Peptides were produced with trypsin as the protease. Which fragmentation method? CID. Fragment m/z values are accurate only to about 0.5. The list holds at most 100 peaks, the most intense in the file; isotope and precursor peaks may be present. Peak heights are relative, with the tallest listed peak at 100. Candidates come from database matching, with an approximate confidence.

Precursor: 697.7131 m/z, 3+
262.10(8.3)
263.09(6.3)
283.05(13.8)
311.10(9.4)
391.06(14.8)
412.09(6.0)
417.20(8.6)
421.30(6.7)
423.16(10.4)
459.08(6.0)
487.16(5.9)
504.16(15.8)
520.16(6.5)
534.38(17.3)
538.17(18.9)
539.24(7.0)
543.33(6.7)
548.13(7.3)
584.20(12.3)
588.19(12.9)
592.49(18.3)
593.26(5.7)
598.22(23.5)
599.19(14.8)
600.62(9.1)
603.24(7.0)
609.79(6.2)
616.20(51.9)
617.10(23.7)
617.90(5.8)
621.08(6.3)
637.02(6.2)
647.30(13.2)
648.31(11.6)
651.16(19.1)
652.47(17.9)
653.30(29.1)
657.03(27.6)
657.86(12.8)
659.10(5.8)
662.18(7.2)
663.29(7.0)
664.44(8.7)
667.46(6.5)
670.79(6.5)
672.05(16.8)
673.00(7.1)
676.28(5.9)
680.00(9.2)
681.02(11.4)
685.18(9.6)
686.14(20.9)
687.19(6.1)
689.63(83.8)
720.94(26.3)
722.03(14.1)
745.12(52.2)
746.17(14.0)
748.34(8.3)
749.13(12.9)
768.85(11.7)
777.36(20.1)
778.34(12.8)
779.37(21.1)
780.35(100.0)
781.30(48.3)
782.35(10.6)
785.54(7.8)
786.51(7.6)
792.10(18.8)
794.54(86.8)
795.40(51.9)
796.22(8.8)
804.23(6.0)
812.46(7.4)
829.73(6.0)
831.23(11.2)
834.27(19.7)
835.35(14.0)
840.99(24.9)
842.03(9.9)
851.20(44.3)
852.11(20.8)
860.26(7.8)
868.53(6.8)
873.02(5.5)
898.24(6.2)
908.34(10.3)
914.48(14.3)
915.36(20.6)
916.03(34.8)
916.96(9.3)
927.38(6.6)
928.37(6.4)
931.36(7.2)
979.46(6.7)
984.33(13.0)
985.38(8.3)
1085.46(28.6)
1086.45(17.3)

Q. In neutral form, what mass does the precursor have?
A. 2090.117 Da, which is the difference m/z − 1.00728 multiplied by 3.

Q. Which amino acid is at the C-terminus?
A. Arginine [R].

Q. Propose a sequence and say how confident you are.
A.
#1 FNEIVTRPLLEGALDTFR [0.99]

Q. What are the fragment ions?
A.
y3 423.16
y4 538.17
y5 651.16
y7 779.37
y8 908.34
y11 2+ 616.20
y13 2+ 745.12
y14 2+ 794.54
y15 2+ 851.20
y16 2+ 915.36
b2 262.10
b3 391.06
b4 504.16
b5 603.24
b7 860.26
b10 2+ 592.49
b11 2+ 657.03
b13 2+ 720.94
b14 2+ 777.36
y4-H2O 520.16
b4-NH3 487.16
y4 M+1 539.24

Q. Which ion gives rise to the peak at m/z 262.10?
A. The m/z 262.10 peak is b2, meaning the first 2 residues (FN), charge 1+.

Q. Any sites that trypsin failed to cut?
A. Count: 0.